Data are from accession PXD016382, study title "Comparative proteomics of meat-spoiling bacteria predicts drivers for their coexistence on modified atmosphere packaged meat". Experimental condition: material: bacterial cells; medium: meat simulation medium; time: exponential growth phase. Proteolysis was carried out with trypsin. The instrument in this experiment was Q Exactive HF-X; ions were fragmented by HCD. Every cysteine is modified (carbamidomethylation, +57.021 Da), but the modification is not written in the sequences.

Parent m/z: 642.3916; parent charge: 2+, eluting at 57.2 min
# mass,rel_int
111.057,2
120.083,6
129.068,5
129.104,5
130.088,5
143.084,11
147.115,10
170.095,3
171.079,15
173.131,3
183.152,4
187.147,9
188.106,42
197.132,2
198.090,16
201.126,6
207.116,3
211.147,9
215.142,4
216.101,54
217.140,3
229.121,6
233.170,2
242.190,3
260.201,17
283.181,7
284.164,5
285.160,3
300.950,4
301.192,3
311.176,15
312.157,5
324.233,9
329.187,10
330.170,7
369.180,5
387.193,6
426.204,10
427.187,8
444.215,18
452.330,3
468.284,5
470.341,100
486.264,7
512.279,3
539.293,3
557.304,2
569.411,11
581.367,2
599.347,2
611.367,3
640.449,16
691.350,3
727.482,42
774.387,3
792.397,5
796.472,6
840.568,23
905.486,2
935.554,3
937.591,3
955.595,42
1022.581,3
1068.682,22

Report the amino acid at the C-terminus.
Residue: lysine (K).

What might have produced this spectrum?
NTLDLSAVPILK, 0.99

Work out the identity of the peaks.
  470.341 y4
  216.101 b2
  955.595 y9
  188.106 a2
  727.482 y7
  840.568 y8
  1068.682 y10
  444.215 b4
  260.201 y2
  198.090 b2-H2O
  640.449 y6
  311.176 b3-H2O
  569.411 y5
  426.204 b4-H2O
  147.115 y1
  329.187 b3
  324.233 internal-PIL
  187.147 internal-TL-CO
  211.147 internal-PI
  427.187 b4-NH3
  330.170 internal-TLD
  201.126 internal-LS
  229.121 internal-LD
  387.193 internal-DLSA
  129.104 y1-H2O
  312.157 b3-NH3
  130.088 y1-NH3
  183.152 internal-PI-CO
  215.142 internal-TL
  242.190 y2-H2O
  173.131 internal-LS-CO
  937.591 y9-H2O
  301.192 a3
  452.330 y4-H2O
  539.293 b5-H2O
  197.132 internal-VP
  557.304 b5
Another precursor seems to contribute: IREYETISPNIFFAVK (3+), giving y5 611.367, b5 691.350, b6 792.397, b7 905.486, y8 935.554, y9 1022.581